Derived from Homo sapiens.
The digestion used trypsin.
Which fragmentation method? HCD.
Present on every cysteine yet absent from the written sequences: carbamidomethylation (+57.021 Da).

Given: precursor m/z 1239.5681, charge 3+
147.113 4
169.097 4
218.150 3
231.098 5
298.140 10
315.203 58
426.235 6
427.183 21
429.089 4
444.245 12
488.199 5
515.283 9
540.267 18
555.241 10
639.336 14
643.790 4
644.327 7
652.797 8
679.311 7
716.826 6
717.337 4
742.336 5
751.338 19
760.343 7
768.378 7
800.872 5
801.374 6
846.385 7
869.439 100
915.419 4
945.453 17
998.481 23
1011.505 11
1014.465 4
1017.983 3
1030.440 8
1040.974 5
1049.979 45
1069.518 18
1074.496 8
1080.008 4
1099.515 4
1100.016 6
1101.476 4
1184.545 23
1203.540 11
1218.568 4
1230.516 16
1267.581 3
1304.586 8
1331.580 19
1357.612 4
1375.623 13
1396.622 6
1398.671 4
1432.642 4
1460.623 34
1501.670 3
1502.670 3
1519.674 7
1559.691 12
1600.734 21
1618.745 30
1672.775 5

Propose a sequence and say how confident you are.
TEEQKTEVEETAGSVPAEELVEM[Oxidation]DAEPQEAEPAK (confident)

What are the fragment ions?
y1 (147.113); internal PA (169.097); y2 (218.150); b2 (231.098); internal PAE (298.140); y3 (315.203); y4-H2O (426.235); internal PAEE (427.183); y4 (444.245); b4 (488.199); y5 (515.283); internal PAEEL (540.267); internal PQEAE (555.241); internal PAEELV (639.336); b11-H2O++ (643.790); y6 (644.327); b11++ (652.797); b12-H2O++ (679.311); b13++ (716.826); b6 (717.337); b14-H2O++ (751.338); b14++ (760.343); b15-H2O++ (800.872); b15-H2O++ 13C (801.374); b7 (846.385); y8 (869.439); b8 (945.453); y9 (998.481); y19-CH4SO++ (1017.983); y19-H2O++ (1040.974); y19++ (1049.979); y10 (1069.518); b9 (1074.496); y20++ (1099.515); y20++ 13C (1100.016); y11 (1184.545); b10 (1203.540); y12-CH4SO (1267.581); b11 (1304.586); y12 (1331.580); b12-H2O (1357.612); b12 (1375.623); y13-CH4SO (1396.622); b13 (1432.642); y13 (1460.623); b14-H2O (1501.670); b14-H2O 13C (1502.670); b14 (1519.674); y14 (1559.691); b15-H2O (1600.734); b15 (1618.745); y15 (1672.775)

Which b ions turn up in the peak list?
b2, b4, b6, b7, b8, b9, b10, b11, b12, b13, b14 and b15.

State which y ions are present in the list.
y1, y2, y3, y4, y5, y6, y8, y9, y10, y11, y12, y13, y14, y15, y19 and y20.

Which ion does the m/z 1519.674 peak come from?
The peak at m/z 1519.674 is assigned to b14, which represents the first 14 residues (TEEQKTEVEETAGS), charge 1+.

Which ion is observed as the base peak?
Assignment for m/z 869.439: y8, i.e. the last 8 residues (PQEAEPAK), charge 1+.